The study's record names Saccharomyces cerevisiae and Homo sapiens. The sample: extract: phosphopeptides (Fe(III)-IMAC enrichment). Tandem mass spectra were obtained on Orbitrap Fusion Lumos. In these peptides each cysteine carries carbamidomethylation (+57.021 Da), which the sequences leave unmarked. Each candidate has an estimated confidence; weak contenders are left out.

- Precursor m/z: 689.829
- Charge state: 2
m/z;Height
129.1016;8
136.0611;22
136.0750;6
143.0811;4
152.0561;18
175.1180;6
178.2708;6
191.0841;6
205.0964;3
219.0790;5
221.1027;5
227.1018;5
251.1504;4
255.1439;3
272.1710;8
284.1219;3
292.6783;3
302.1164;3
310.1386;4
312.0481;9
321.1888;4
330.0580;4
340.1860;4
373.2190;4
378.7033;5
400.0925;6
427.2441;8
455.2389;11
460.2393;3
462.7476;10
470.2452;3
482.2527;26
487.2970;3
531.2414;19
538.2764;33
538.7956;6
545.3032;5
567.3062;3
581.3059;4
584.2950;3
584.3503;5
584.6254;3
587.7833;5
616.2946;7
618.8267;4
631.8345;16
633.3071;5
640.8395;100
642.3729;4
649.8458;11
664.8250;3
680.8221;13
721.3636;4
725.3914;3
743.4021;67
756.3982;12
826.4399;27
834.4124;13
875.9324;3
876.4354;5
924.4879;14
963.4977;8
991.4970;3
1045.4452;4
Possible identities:
- FGLHT(ph)PTTATPR | 99%
Mods: phosphorylation on T5; Intensity explained: 58%; Backbone bonds with an ion: 9 of 11; Precursor neutral mass: 1377.643 Da; Order taken from the database: P6-T7, T8-A9
Annotated peaks:
  175.1180 y(1)
  205.0964 b(2)
  251.1504 int(LH)
  255.1439 y(2)-NH3
  272.1710 y(2)
  373.2190 y(3)
  427.2441 a(4)
  455.2389 b(4)
  482.2527 y(9)-H3PO4^2+
  531.2414 y(9)^2+
  538.2764 b(5)-H3PO4
  538.7956 y(10)-H3PO4^2+
  545.3032 y(5)
  567.3062 y(11)-H3PO4^2+
  587.7833 y(10)^2+
  616.2946 y(11)^2+
  640.8395 precursor-H3PO4^2+
  680.8221 precursor-H2O^2+
  725.3914 y(7)-H2O
  743.4021 y(7)
  826.4399 y(8)-H3PO4
  963.4977 y(9)-H3PO4